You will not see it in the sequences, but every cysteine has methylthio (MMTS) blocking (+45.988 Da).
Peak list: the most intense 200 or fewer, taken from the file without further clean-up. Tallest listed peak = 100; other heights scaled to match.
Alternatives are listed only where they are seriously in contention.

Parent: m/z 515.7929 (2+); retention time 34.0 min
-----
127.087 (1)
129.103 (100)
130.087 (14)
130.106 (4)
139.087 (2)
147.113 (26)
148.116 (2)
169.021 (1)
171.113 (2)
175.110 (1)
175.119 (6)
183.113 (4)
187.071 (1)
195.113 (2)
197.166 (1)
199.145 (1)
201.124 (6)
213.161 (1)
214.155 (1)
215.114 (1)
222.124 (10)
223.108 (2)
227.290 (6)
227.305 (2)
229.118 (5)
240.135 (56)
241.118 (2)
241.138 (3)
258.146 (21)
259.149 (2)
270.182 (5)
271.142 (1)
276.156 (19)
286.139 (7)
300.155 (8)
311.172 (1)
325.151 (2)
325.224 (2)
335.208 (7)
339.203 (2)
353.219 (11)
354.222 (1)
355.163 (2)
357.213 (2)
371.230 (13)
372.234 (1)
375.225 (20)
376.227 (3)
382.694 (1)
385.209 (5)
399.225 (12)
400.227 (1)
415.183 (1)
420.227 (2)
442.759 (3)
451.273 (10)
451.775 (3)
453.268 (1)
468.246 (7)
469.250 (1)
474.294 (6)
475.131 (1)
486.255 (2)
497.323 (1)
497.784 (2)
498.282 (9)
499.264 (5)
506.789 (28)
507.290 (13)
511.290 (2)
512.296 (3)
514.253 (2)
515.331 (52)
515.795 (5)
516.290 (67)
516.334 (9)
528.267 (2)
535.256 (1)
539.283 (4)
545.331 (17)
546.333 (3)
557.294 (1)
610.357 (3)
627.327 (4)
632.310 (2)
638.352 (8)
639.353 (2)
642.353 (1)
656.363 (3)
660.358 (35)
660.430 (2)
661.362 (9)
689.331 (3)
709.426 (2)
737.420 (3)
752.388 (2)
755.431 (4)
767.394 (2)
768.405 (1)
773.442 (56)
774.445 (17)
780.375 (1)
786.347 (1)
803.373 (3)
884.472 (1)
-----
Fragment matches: y1 at 147.113; y2 at 276.156; y3 at 375.225; y4 at 474.294; y5 at 545.331; y6 at 660.358; y7 at 773.442; y8 2+ at 451.273; b2 at 258.146; b3 at 371.230; b4 at 486.255; b5 at 557.294; b6 at 656.363; b7 at 755.431; b8 at 884.472; y1-H2O at 129.103; y1-NH3 at 130.087; y3-H2O at 357.213; y6-H2O at 642.353; y8-NH3 2+ at 442.759; b2-H2O at 240.135; b2-NH3 at 241.118; b3-H2O at 353.219; b4-H2O at 468.246; b5-H2O at 539.283; b6-H2O at 638.352; b7-H2O at 737.420; parent-H2O 2+ at 506.789; parent 2+ at 515.795; int. AV at 171.113; int. DA at 187.071; int. VV at 199.145; int. LD-CO at 201.124; int. LD at 229.118; int. AVV at 270.182; int. DAV at 286.139; int. LDA at 300.155; int. DAVV at 385.209; int. LDAV at 399.225; y1-H2O isotope at 130.106; y1 isotope at 148.116; b2-H2O isotope at 241.138; b2 isotope at 259.149; b3-H2O isotope at 354.222; b3 isotope at 372.234; y3 isotope at 376.227; int. LDAV isotope at 400.227; y8 2+ isotope at 451.775; b4-H2O isotope at 469.250; parent-H2O 2+ isotope at 507.290; y5 isotope at 546.333; b6-H2O isotope at 639.353; y6 isotope at 661.362; y7 isotope at 774.445
Interpretation: EKLDAVVEK (confidence 99%)
Precursor mass error: +0.6 ppm
Share of listed intensity explained: 71%
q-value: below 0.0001
Precursor neutral mass: 1029.571 Da
Order not fixed by the main ion series: none

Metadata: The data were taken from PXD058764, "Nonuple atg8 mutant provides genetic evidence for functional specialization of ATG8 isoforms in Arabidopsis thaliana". Source organism: Arabidopsis thaliana. Sample conditions: strain: Col-0; material: seedlings, 7-day-old; extract: streptavidin pull-down of biotinylated proteins, on-bead trypsin digest. Protein digestion was performed with trypsin. Spectra were recorded on Orbitrap Exploris 480 using HCD fragmentation.